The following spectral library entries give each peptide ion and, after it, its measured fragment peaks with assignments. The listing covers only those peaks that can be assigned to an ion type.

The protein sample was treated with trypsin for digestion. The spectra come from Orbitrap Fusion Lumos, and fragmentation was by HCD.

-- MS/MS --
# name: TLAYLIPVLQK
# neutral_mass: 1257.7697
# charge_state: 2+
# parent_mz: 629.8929
129.102 : 10 "y1-H2O", 136.075 : 21 "Y immonium", 147.112 : 8 "y1", 157.133 : 5 "int LA-CO", 183.149 : 6 "int IP-CO", 185.128 : 6 "int LA",
185.164 : 9 "int VL-CO", 187.144 : 100 "a2", 197.128 : 7 "b2-H2O", 207.112 : 11 "int AY-CO", 211.144 : 10 "int IP", 213.159 : 6 "int VL",
215.139 : 60 "b2", 235.107 : 12 "int AY", 258.145 : 8 "y2-NH3", 268.165 : 10 "b3-H2O", 275.171 : 10 "y2", 277.154 : 5 "int YL",
286.176 : 30 "b3", 310.212 : 9 "int IPV", 348.191 : 18 "int LAY", 431.228 : 6 "b4-H2O", 438.270 : 10 "int PVLQ", 449.238 : 5 "b4",
544.312 : 5 "b5-H2O", 584.376 : 66 "y5", 697.459 : 23 "y6", 810.544 : 15 "y7", 973.605 : 9 "y8", 1044.642 : 10 "y9"
How sure: almost certain, 99%

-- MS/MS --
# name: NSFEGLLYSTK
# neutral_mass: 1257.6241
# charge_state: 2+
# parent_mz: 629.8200
120.080 : 87 "F immonium", 129.102 : 21 "y1-H2O", 136.075 : 16 "Y immonium", 147.112 : 23 "y1", 174.087 : 71 "a2", 184.071 : 11 "b2-H2O",
202.082 : 61 "b2", 207.112 : 39 "int SF-CO", 235.107 : 15 "int SF", 248.160 : 17 "y2", 249.123 : 20 "int FE-CO", 277.118 : 21 "int FE",
331.140 : 29 "b3-H2O", 332.124 : 22 "b3-NH3", 334.140 : 12 "int FEG", 335.192 : 52 "y3", 349.150 : 47 "b3", 498.255 : 52 "y4",
611.339 : 47 "y5", 724.424 : 14 "y6", 781.444 : 100 "y7", 892.475 : 17 "y8-H2O", 910.486 : 61 "y8", 1057.554 : 28 "y9"
How sure: almost certain, 99%